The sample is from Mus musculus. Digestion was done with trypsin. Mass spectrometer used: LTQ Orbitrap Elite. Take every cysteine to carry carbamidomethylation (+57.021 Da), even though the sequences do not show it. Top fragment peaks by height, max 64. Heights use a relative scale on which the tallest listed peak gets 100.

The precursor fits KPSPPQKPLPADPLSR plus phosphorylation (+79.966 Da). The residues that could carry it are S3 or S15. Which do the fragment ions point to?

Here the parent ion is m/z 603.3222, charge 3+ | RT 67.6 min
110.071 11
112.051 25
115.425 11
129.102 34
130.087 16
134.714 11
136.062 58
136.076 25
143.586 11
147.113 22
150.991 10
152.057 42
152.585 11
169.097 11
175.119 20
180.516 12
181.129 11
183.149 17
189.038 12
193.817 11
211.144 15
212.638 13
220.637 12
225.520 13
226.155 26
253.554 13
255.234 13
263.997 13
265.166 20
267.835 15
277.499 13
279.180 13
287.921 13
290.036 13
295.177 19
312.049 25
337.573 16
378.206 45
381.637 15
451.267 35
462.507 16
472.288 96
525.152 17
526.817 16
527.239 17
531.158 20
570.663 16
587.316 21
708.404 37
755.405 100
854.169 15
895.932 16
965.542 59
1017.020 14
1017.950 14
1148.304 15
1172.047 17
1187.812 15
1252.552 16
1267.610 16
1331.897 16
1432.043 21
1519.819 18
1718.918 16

The modification must be on S3, not on S15, to fit y4 at 472.288, y7 at 755.405 and y9 at 965.542. It is on S3, making the peptide KPS(+79.97)PPQKPLPADPLSR.

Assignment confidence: firm
Marked peaks: 175.12 [y1], 226.16 [b2], 295.18 [b3-H3PO4], 378.21 [y7^2], 451.27 [int. PPQK], 472.29 [y4], 526.82 [b10-H3PO4^2], 570.66 [precursor-H3PO4^3], 587.32 [y5], 708.40 [y13^2], 755.41 [y7], 965.54 [y9]